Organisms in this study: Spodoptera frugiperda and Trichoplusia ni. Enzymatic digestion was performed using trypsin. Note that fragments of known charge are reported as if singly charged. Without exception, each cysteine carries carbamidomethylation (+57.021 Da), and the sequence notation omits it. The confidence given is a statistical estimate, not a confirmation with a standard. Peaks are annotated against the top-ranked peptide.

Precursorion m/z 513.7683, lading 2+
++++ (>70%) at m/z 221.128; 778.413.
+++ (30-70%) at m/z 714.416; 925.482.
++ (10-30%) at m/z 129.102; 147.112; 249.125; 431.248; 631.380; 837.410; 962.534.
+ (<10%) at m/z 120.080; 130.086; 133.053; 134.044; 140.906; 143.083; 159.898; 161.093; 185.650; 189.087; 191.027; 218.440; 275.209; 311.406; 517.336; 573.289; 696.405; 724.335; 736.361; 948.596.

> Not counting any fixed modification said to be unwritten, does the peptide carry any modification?
Yes, oxidation on M3.

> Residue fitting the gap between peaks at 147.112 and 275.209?
For a gap of 128.097, the match is lysine (K), with residue mass 128.095.

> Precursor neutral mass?
The neutral mass is 1025.522 Da, from (m/z − 1.00728) × 2.

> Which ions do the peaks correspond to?
a2 at 221.128, y6 at 778.413, y7 at 925.482, y6-CH4SO at 714.416, b2 at 249.125, y1 at 147.112, y1-H2O at 129.102, y5 at 631.380, y2 at 275.209, y1-NH3 at 130.086, y4 at 517.336, immonium F at 120.080

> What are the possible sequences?
TFM(ox)NELKK - 99%

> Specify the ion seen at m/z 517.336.
The peak at m/z 517.336 is assigned to y4, which represents the last 4 residues (ELKK), charge 1+.

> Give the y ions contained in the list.
y1, y2, y4, y5, y6 and y7.

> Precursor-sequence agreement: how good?
Error in ppm: +0.5 (calculated m/z 513.7681).

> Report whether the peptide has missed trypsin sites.
Number missed: 1, directly after K7.